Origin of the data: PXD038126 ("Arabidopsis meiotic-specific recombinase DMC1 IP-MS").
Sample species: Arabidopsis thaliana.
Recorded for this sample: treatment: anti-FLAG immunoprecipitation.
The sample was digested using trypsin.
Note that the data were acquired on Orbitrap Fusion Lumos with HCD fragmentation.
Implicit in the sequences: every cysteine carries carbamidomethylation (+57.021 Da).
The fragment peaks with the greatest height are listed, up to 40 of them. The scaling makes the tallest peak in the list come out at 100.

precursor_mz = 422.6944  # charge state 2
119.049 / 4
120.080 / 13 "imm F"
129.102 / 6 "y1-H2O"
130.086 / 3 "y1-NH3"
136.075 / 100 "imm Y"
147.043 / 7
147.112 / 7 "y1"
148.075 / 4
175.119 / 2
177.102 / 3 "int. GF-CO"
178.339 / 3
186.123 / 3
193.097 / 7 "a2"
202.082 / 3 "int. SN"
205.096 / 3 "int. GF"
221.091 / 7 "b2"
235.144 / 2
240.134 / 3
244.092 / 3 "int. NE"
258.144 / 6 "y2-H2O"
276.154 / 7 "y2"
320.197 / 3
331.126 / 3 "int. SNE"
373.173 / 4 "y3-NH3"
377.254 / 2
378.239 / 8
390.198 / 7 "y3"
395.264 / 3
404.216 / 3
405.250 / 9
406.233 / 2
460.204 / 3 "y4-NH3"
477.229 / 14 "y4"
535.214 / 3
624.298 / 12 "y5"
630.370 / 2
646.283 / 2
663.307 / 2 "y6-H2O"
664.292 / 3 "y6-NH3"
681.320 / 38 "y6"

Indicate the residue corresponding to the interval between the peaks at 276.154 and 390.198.
Observed difference: 114.044. Matching residue: asparagine (N). Residue mass: 114.043.

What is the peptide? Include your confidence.
YGFSNEK
How sure: 99%

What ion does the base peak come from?
Peak m/z 136.075 -> imm Y: the immonium ion of tyrosine.

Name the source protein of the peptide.
GDSL esterase/lipase EXL4 (EXL4, Q0WUV7), residues 289 to 295; it is shared, with other genes numbering 1.

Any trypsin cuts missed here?
None.

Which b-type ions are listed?
b2.